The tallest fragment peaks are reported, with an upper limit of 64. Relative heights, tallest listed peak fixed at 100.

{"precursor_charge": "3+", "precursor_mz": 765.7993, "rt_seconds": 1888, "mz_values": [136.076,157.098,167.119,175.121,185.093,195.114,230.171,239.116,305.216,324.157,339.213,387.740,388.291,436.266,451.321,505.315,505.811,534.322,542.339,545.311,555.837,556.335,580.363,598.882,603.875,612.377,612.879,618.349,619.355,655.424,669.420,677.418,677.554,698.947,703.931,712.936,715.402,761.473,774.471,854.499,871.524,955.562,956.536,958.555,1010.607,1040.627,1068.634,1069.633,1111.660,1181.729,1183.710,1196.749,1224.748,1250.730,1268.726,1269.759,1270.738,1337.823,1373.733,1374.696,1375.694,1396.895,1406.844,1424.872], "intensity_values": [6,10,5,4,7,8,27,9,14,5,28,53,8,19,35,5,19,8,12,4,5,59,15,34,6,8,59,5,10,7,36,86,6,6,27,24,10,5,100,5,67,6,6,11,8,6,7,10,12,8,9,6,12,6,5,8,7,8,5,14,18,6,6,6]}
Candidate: [TMTpro]-GK[TMTpro]SETILSPPPEK[TMTpro]
Est. probability: 99%
Mods: a TMTpro tag on the N-terminus, a TMTpro tag on K2 and a TMTpro tag on K13
Elemental formula: C85[13C]21H178N18[15N]6O30
Calculated monoisotopic mass: 2294.3667 Da
Error: +4.1 ppm
Cleavages seen: 9 of 12
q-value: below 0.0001
Protein match: Core histone macro-H2A.2 (Macroh2a2, Q8CCK0)
Position in protein: 122-134
Precursor neutral mass: 2294.376 Da
Peaks accounted for: 157.098 is int. SP-CO | 167.119 is int. PP-CO | 185.093 is int. SP | 195.114 is int. PP | 305.216 is tag ion | 324.157 is int. PPE | 339.213 is y3²⁺ | 387.740 is y4²⁺ | 436.266 is y5²⁺ | 451.321 is y1 | 505.811 is b4²⁺ | 556.335 is b5²⁺ | 580.363 is y2 | 603.875 is b6-H2O²⁺ | 612.879 is b6²⁺ | 669.420 is b7²⁺ | 677.418 is y3 | 703.931 is b8-H2O²⁺ | 712.936 is b8²⁺ | 774.471 is y4 | 854.499 is y5-NH3 | 871.524 is y5 | 958.555 is y6 | 1010.607 is b4 | 1111.660 is b5 | 1196.749 is a6 | 1224.748 is b6 | 1337.823 is b7 | 1406.844 is b8-H2O | 1424.872 is b8

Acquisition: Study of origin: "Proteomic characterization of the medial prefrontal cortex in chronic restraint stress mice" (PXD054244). Source organism: Mus musculus. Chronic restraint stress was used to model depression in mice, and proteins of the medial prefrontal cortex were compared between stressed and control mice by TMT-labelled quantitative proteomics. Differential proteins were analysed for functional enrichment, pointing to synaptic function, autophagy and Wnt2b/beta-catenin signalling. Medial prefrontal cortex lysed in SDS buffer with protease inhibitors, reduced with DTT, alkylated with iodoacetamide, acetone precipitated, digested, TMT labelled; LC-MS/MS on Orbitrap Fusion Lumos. Sample details: material: medial prefrontal cortex. Peptides were generated by digestion with trypsin. MS instrument: Orbitrap Fusion Lumos.